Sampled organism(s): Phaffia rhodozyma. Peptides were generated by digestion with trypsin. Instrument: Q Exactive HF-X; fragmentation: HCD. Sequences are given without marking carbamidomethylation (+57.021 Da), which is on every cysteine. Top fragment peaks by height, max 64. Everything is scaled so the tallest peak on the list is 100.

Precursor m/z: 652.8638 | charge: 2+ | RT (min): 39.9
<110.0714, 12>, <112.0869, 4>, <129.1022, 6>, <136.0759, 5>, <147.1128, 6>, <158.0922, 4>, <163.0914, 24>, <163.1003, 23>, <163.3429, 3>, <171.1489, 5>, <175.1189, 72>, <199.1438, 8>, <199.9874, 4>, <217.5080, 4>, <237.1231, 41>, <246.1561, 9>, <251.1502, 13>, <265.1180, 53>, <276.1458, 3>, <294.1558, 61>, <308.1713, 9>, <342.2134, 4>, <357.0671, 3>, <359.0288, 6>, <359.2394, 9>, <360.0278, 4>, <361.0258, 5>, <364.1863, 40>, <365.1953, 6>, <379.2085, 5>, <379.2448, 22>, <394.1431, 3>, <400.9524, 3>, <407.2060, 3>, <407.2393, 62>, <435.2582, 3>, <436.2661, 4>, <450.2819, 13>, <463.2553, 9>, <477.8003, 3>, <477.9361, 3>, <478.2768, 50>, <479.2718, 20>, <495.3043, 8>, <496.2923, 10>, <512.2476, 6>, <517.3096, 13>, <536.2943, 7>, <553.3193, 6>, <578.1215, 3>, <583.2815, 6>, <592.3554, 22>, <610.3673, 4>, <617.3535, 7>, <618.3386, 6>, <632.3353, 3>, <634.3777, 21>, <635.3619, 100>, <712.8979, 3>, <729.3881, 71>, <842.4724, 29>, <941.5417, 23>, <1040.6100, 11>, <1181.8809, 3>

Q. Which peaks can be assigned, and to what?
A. y1+ +K 147.11; y4+ +GK[GG]A 517.31; y5+ +D 632.34; y6+ +P 729.39; y6++ 365.20; y7+ +L 842.47; y8+ +V 941.54; y9+ +V 1040.61; b2+ +TY 265.12; b3+ +V 364.19; b4+ +V 463.26; y1-H2O+ 129.10; a2+ 237.12; a4+ 435.26; int PDGK[GG] 512.25; int PDGK[GG]A 583.28; imm(Y) 136.08

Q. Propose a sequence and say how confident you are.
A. TYVVLPDGK[GG]AK, confident